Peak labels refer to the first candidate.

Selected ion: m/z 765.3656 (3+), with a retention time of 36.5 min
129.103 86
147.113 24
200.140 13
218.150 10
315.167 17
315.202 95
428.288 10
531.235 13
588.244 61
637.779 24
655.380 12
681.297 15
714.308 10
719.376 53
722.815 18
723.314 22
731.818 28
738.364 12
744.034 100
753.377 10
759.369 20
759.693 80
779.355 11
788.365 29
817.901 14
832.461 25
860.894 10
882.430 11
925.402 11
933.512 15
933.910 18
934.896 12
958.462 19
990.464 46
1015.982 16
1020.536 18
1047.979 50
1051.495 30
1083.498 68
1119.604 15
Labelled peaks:
147.113,y1
218.150,y2
315.202,y3
428.288,y4
719.376,y7
832.461,y8
933.512,y9
1020.536,y10
1119.604,y11
753.377,y14²⁺
817.901,y15²⁺
882.430,y16²⁺
1047.979,y19²⁺
1083.498,y20²⁺
200.140,b2
315.167,b3
531.235,b5
588.244,b10²⁺
637.779,b11²⁺
681.297,b12²⁺
731.818,b13²⁺
788.365,b14²⁺
933.910,b17²⁺
129.103,y1-H2O
655.380,y7-CH4SO
1015.982,y19-CH4SO²⁺
1051.495,y20-CH4SO²⁺
722.815,b13-H2O²⁺
723.314,b13-NH3²⁺
779.355,b14-H2O²⁺
925.402,b17-NH3²⁺
744.034,precursor-CH4SO³⁺
759.369,precursor-H2O³⁺
759.693,precursor-NH3³⁺
Suggested sequence: KADSEEERDDVSTLGSM[Oxidation]LPAK
Certainty: firm, 99%
Also possible: none found
Modifications: oxidation on M17; Molecular formula: C93H156N26O39S; Monoisotopic mass: 2293.0744 Da; Mass error: +0.3 ppm; Share of listed intensity explained: 91%; Cleavages seen: 15 of 20; Source protein: Polyhomeotic-like protein 1 (PHC1, P78364); Location: 642-662; Organism: Homo sapiens

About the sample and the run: The sample was sourced from Homo sapiens. The proteins were cleaved with trypsin. Precursor fragmentation: HCD.